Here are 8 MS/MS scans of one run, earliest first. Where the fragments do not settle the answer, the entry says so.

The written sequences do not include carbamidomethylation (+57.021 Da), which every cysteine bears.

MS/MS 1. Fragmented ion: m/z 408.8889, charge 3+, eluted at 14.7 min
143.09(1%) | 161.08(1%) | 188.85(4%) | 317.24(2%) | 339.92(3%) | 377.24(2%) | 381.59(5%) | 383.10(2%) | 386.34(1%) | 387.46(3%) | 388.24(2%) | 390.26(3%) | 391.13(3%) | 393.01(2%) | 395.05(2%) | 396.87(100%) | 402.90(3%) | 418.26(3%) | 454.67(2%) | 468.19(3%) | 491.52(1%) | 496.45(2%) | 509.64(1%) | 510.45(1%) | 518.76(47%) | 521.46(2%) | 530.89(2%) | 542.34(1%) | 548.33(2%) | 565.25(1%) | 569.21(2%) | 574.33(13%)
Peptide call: STTEKM[Oxidation]ITLGK [99%]
Share of listed intensity explained: 31%
Fragment assignments:
188.85 → b2
339.92 → y6++
391.13 → a4
402.90 → p-H2O+++
418.26 → y4
468.19 → y8++
518.76 → y9++
569.21 → y10++

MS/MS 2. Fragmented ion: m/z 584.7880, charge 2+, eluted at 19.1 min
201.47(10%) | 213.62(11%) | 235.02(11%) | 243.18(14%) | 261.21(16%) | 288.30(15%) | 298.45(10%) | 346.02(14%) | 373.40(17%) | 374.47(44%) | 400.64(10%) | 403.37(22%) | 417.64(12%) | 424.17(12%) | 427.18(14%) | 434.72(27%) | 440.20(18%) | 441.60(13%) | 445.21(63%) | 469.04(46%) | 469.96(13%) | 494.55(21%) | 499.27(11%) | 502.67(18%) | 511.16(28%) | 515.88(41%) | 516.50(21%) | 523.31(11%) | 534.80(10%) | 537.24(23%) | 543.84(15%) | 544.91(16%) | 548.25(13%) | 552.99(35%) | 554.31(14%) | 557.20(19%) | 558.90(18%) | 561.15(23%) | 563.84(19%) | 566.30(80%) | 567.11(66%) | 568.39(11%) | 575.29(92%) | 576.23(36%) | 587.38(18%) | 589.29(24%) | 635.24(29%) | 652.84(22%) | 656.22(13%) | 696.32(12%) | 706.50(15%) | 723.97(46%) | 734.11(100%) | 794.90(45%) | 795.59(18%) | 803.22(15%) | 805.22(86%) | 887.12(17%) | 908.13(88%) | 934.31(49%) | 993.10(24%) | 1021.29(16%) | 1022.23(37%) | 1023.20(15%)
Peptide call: FSEAM[Oxidation]AAALNK [99%]
Share of listed intensity explained: 43%
Fragment assignments:
235.02 → b2
346.02 → b3-H2O
445.21 → y4
511.16 → y10++
515.88 → y5
575.29 → p-H2O++
652.84 → b6
723.97 → b7
734.11 → y7
794.90 → b8
805.22 → y8
908.13 → b9
934.31 → y9
1021.29 → y10
1022.23 → b10
1023.20 → b10 M+1

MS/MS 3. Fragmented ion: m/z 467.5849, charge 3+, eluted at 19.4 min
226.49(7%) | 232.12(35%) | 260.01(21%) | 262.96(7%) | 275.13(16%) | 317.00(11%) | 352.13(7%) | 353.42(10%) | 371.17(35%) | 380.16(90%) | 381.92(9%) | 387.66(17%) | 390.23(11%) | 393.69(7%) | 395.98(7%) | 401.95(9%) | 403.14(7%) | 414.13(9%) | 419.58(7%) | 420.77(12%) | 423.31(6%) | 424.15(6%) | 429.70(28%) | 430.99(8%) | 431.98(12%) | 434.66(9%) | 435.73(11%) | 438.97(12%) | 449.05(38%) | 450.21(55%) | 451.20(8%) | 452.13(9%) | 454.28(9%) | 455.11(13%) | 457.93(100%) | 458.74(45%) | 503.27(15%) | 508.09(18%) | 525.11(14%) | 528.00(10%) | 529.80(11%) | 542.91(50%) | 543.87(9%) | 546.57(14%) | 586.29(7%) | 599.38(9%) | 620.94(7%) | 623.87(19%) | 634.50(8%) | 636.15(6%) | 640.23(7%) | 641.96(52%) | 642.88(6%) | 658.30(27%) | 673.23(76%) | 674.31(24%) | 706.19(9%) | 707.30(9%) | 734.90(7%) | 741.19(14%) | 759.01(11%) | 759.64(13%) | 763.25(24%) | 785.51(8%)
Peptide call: AAAESIVPNTTGAAK [80%]
Fragment assignments:
380.16 → y8++
429.70 → y9++ or b5
528.00 → b11++
542.91 → b6
543.87 → b6 M+1
641.96 → b7
642.88 → b7 M+1
759.01 → y8

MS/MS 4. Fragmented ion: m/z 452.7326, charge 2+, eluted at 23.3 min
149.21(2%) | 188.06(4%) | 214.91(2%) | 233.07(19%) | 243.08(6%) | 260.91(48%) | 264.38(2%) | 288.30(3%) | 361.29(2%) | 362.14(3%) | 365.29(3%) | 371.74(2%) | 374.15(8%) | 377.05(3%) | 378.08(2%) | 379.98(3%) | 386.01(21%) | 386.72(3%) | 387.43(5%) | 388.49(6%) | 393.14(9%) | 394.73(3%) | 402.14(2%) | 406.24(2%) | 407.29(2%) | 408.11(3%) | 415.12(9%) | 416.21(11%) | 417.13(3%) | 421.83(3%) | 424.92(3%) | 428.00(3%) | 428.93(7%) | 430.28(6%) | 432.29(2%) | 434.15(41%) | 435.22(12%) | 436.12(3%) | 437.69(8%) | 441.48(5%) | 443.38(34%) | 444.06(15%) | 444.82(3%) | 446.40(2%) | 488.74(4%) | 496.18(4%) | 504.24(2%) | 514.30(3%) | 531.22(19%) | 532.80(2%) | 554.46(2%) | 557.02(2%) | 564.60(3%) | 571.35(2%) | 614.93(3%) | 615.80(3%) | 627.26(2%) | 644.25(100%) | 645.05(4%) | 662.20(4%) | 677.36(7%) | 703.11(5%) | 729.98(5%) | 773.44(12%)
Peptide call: MEIDQIR [99%]
Share of listed intensity explained: 51%
Fragment assignments:
233.07 → a2
243.08 → b2-H2O
260.91 → b2
374.15 → b3
416.21 → y3
417.13 → y3 M+1
443.38 → p-H2O++
531.22 → y4
627.26 → y5-NH3
644.25 → y5
645.05 → y5 M+1
773.44 → y6

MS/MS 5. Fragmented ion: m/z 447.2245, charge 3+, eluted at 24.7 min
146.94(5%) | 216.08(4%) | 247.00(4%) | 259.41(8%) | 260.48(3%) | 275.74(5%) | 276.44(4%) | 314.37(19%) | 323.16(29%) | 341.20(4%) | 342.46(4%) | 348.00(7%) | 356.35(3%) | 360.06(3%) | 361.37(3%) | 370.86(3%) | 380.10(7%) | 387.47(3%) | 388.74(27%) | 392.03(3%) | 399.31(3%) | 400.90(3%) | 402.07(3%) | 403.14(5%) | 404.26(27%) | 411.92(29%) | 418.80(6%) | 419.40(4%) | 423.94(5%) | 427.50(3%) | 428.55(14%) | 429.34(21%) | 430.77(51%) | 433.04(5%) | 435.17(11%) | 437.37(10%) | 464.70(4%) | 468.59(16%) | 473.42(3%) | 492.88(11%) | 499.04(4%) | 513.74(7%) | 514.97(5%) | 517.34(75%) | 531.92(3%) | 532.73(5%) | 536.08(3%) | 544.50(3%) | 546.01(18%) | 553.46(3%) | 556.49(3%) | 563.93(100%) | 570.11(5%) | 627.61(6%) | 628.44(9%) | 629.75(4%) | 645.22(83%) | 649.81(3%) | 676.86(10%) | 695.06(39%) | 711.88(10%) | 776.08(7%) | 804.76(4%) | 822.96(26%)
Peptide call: LSEYAMQLQEK [99%]
Share of listed intensity explained: 58%
Fragment assignments:
146.94 → y1
323.16 → y5++
388.74 → y6++
411.92 → b7++
468.59 → b8++
492.88 → b4
499.04 → y4-H2O
517.34 → y4
546.01 → b5-H2O
563.93 → b5
570.11 → y9++
645.22 → y5
695.06 → b6
776.08 → y6
822.96 → b7

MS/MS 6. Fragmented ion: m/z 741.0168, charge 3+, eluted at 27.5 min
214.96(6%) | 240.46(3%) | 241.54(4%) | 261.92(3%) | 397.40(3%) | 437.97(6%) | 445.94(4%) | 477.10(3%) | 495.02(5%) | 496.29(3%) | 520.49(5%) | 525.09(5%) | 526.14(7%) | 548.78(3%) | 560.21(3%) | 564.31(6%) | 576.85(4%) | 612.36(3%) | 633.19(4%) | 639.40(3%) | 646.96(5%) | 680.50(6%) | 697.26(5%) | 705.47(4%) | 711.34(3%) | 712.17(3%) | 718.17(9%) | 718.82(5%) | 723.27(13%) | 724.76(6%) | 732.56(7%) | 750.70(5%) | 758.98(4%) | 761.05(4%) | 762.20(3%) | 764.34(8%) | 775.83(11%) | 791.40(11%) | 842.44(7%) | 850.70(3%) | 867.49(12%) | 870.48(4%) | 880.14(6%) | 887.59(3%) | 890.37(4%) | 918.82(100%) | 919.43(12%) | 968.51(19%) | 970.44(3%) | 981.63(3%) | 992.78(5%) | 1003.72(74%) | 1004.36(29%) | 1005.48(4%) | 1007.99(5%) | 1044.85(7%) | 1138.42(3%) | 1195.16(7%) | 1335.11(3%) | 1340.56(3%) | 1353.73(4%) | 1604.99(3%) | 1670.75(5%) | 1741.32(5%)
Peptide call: TLAVPIVHM[Oxidation]M[Oxidation]DAAAEEGDYR [90%]
Share of listed intensity explained: 43%
Fragment assignments:
214.96 → b2
548.78 → y10++
639.40 → y5
718.17 → b14-H2O++
764.34 → y13++
870.48 → y15++
918.82 → y16++
968.51 → y17++
1003.72 → y18++

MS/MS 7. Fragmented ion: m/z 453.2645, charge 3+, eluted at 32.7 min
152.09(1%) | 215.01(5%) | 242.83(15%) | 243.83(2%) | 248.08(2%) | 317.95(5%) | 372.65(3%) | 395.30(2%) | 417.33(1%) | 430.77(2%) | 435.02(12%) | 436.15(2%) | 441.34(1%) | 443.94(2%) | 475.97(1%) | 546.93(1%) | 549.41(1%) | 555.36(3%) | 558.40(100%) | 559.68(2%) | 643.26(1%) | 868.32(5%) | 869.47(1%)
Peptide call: LEPGKMLLIDTK [90%]
Share of listed intensity explained: 73%
Fragment assignments:
215.01 → a2
242.83 → b2
248.08 → y2
372.65 → y10+++
558.40 → y10++

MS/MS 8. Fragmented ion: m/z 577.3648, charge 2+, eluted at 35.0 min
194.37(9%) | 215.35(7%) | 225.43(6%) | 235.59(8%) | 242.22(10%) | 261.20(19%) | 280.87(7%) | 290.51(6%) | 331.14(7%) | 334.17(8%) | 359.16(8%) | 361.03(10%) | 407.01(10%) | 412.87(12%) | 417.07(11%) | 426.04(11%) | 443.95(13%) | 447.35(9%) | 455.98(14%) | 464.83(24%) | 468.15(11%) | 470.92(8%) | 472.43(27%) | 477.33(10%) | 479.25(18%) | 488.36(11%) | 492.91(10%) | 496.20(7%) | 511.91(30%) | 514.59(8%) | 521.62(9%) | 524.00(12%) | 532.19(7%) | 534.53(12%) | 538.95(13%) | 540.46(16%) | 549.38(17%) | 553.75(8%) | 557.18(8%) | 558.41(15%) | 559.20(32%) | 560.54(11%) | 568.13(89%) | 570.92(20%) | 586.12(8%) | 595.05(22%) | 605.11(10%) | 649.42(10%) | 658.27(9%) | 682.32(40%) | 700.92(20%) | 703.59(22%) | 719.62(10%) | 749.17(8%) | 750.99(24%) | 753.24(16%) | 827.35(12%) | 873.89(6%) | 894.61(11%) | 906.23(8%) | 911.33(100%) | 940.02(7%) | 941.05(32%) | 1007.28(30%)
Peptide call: IEQTPLLVIK [98%]
Share of listed intensity explained: 27%
Fragment assignments:
359.16 → y3
568.13 → p-H2O++
682.32 → y6 or b6
894.61 → b8 or y8-NH3
911.33 → y8
1007.28 → b9

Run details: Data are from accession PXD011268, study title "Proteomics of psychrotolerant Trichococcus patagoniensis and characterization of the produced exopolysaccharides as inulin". The sample analysed here came from Trichococcus patagoniensis. Recorded for this sample: strain: DSM 18806T; material: cells; treatment: growth at 30 °C; extract: French press lysate, in-gel tryptic digest; fraction: gel slice d. Digestion protease: trypsin. Tandem mass spectra were obtained on LTQ Orbitrap by means of CID fragmentation. Low-resolution MS/MS; allow 0.5 m/z on fragment masses.